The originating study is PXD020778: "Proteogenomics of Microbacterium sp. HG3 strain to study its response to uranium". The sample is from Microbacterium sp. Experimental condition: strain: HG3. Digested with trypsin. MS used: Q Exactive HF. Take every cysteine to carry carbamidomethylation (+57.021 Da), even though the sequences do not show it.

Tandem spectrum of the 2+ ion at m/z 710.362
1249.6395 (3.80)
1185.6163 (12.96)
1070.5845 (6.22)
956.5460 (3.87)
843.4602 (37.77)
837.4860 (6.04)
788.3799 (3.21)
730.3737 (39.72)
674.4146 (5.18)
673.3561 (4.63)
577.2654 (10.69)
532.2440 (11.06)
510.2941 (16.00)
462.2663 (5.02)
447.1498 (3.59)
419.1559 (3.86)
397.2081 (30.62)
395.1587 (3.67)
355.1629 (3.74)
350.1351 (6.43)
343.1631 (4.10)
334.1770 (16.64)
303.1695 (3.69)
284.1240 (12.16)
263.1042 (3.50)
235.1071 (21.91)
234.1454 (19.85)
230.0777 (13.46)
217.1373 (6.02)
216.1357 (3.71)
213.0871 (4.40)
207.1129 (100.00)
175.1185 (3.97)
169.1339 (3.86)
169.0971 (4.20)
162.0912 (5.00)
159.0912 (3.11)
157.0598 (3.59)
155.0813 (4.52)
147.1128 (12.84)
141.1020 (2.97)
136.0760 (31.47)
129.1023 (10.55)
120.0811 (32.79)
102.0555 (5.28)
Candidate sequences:
1. SFDNLLGYLYSK (confidence 99%)
Formula: C67H98N14O20 | Theoretical neutral mass: 1418.7082 Da | Cleavages seen: 10 of 11 | Order taken from the database: S1-F2
Peaks accounted for:
a2: 207.1129
y6: 730.3737
y7: 843.4602
imm. F: 120.0811
imm. Y: 136.0760
y3: 397.2081
b2: 235.1071
y2: 234.1454
LGY internal: 334.1770
y4: 510.2941
DN internal: 230.0777
y10: 1185.6163
y1: 147.1128
b5: 577.2654
y1-H2O: 129.1023
b3: 350.1351
y9: 1070.5845
y5: 673.3561
DNL internal: 343.1631
y8: 956.5460
y2-H2O: 216.1357
b4-NH3: 447.1498
FD internal: 263.1042